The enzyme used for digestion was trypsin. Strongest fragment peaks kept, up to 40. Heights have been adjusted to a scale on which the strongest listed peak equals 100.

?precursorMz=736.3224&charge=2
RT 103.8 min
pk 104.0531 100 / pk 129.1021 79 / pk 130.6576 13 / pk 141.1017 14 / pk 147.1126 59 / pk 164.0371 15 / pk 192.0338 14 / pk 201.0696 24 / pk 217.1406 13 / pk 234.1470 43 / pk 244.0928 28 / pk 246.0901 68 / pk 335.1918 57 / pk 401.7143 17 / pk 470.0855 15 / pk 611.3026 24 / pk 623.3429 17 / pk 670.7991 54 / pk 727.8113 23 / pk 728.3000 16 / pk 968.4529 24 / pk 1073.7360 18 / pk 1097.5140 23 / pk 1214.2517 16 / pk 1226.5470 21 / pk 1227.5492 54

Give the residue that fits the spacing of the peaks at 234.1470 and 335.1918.
They sit 101.0448 apart, and that matches threonine (T) (residue mass 101.0477).

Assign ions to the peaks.
y1 +K = 147.11, y2 +S = 234.15, y3 +T = 335.19, y5 +FE = 611.30, y9 = 1097.51, y10 +E = 1226.55, y11^2 +N = 670.80, b2 +MN = 246.09, y1-18 = 129.10, prec-17^2 = 727.81, NE internal = 244.09, M immonium = 104.05

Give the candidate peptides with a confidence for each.
MNEENDKFETSK (near certain, 99%)